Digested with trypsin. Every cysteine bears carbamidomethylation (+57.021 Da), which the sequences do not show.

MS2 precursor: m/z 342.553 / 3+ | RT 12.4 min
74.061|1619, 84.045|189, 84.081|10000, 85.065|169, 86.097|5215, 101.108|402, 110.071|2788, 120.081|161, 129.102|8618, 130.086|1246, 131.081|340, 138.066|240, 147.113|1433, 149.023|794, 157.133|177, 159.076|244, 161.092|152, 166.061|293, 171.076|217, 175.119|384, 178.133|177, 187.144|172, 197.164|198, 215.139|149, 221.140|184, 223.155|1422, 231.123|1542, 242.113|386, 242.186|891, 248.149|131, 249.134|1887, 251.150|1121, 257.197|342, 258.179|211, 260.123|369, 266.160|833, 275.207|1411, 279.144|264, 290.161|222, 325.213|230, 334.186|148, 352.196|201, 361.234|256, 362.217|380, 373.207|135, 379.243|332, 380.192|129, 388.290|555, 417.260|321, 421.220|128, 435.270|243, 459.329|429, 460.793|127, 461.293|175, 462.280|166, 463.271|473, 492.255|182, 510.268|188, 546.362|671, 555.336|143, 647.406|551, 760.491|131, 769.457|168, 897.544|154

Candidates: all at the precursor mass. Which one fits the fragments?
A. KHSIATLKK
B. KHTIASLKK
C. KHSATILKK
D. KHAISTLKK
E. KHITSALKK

E

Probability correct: 0.99
Assigned peaks: 74.061: y(1)++ | 84.081: imm K-NH3 | 86.097: imm L/I | 101.108: a(1)+ | 110.071: imm H | 129.102: y(1)-H2O+ | 130.086: y(1)-NH3+ | 147.113: y(1)+ | 242.113: internal-TSA-H2O | 248.149: b(2)-H2O+ | 249.134: b(2)-NH3+ | 257.197: y(2)-H2O+ | 258.179: y(2)-NH3+ | 260.123: internal-TSA | 266.160: b(2)+ | 275.207: y(2)+ | 334.186: internal-HIT-H2O | 352.196: internal-HIT | 361.234: b(3)-H2O+ | 362.217: b(3)-NH3+ | 373.207: internal-ITSA | 379.243: b(3)+ | 388.290: y(3)+ | 459.329: y(4)+ | 462.280: b(4)-H2O+ | 463.271: b(4)-NH3+ | 546.362: y(5)+ | 647.406: y(6)+ | 760.491: y(7)+ | 897.544: y(8)+